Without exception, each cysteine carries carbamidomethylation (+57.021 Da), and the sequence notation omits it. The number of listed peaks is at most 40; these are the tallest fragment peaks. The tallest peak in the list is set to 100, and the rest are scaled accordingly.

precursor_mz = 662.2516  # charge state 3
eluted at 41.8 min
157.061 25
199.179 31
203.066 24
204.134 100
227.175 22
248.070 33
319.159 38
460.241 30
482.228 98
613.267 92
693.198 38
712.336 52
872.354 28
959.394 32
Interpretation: SCECSSLSDSCVMYDGK
Assignment confidence: firm
Mods: only the fixed ones | Chemical formula: C76H121N21O33S4 | Precursor mass error: +0.6 ppm | Intensity explained: 83% | Cleavages seen: 8 of 16 | Order not fixed by the main ion series: S1-C2, E3-D9, G16-K17
Fragment assignments: internal SD 203.066, y2 204.134, b2 248.070, y3 319.159, y4 482.228, y5 613.267, b6-H2O 693.198, y6 712.336, y7 872.354, y8 959.394

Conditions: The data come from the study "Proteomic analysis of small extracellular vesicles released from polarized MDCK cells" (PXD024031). The sample was prepared from Canis lupus familiaris. The study asks whether polarized epithelial cells release distinct types of small extracellular vesicles from their apical and basolateral sides. Small extracellular vesicles were isolated from the conditioned media of polarized MDCK cells grown on culture inserts and analysed by shotgun proteomics. Sample details: strain: MDCK; material: small extracellular vesicles (100,000 g pellet) from conditioned medium; medium: culture medium without fetal bovine serum. Cleaved with trypsin. Instrument of acquisition: Q Exactive.